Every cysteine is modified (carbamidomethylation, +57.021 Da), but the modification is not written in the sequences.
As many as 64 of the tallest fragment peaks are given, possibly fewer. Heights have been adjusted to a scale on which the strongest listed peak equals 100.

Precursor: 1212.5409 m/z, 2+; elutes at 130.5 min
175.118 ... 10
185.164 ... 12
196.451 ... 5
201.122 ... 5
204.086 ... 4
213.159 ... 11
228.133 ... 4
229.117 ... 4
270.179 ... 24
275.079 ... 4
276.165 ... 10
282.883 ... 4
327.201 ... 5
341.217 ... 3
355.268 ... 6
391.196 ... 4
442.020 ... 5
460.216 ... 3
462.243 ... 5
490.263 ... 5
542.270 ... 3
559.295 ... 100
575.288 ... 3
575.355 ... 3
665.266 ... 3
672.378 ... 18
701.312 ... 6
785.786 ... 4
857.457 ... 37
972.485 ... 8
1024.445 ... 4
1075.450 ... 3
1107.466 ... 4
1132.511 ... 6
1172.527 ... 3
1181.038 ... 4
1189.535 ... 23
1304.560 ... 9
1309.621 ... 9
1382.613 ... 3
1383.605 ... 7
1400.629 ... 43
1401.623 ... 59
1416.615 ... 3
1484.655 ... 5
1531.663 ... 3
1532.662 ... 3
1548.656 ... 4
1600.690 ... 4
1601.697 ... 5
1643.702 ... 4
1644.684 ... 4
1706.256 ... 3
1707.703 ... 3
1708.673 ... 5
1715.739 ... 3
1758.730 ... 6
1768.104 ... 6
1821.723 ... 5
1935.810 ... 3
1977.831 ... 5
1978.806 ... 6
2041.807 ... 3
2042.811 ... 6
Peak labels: 175.118 (y1); 185.164 (a2); 213.159 (b2); 228.133 (GIG internal); 270.179 (b3); 275.079 (NC internal); 276.165 (y2); 327.201 (VGIG internal); 391.196 (GIGY internal); 462.243 (y3); 542.270 (y4-NH3); 559.295 (y4); 672.378 (y5); 857.457 (y7); 972.485 (y8); 1024.445 (b9); 1132.511 (y9); 1189.535 (y10); 1382.613 (y12-H2O); 1383.605 (y12-NH3); 1400.629 (y12); 1401.623 (y12 isotope); 1643.702 (y14-CH4SO); 1707.703 (y14); 1821.723 (y15); 1977.831 (y17-CH4SO); 2041.807 (y17); 2042.811 (y17 isotope)
First choice: IVGIGYNCM(+15.99)PNGCDGQLPWTR (90%)
Chemical formula: C103H158N30O32S3
Calculated monoisotopic mass: 2423.0821 Da
Mass error: -6.1 ppm
Backbone bonds with an ion: 15 of 20
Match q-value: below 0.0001
Order not fixed by the main ion series: I1-V2, G5-Y6, C8-M9, P10-N11, G15-Q16

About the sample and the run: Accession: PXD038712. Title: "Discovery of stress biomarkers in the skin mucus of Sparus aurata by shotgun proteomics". The analysed material came from Sparus aurata. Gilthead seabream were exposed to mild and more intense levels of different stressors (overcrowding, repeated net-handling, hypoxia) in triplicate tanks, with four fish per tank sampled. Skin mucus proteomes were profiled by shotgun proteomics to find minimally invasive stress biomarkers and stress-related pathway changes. The sample: material: skin mucus; treatment: hypoxia. The protease here was trypsin. Measurements were performed with Q Exactive as the instrument.